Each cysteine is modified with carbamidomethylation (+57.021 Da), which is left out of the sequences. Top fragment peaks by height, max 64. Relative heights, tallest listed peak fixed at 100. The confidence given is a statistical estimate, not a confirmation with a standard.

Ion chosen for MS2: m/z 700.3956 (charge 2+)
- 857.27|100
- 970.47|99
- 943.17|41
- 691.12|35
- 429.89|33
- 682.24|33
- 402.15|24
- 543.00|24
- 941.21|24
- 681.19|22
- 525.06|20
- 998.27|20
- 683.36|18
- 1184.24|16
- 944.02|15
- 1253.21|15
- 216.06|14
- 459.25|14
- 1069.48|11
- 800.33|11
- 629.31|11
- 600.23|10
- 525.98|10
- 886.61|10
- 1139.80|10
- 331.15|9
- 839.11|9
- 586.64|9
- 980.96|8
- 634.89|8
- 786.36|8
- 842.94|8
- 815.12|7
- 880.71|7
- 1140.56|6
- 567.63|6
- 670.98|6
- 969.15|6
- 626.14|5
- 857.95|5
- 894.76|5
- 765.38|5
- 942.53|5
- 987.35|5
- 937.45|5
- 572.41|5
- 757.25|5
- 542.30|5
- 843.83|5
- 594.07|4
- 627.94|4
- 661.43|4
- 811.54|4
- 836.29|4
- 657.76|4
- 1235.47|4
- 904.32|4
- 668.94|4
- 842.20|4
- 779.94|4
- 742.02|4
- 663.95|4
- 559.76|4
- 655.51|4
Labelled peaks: {"y3": 331.15, "y4": 402.15, "y5": 459.25, "y6": 572.41, "y8": 800.33, "y9": 857.27, "y10": 970.47, "y12": 1184.24, "b2": 216.06, "b4": 429.89, "b5": 543.00, "b6": 600.23, "b9": 941.21, "b10": 998.27, "b5-H2O": 525.06, "b7-H2O": 681.19, "b7-NH3": 682.24, "b13-H2O": 1235.47, "y11 or b11": 1069.48, "precursor-H2O^2": 691.12, "b7-NH3 13C": 683.36}
Best match: NTDVIGVELGAALK
Match probability: 0.99
Other possibilities: none in contention
Molecular formula: C61H106N16O21 | Cleavages seen: 8 of 13 | Source protein: Glycerol-3-phosphate dehydrogenase [NAD(P)+] (gpsA, A0A2T5IME9) | Location: 182-195 | Measured neutral mass: 1398.777 Da | Order not fixed by the main ion series: N1-T2, D3-V4, V7-E8, A12-K14

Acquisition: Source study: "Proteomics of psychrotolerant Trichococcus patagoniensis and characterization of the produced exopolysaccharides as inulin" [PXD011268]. Species: Trichococcus patagoniensis. The sample: strain: DSM 18806T; material: cells; treatment: growth at 30 °C; extract: French press lysate, in-gel tryptic digest; fraction: gel slice c. The protease here was trypsin. How were the spectra acquired? On LTQ Orbitrap, using CID. Fragment m/z values are accurate only to about 0.5.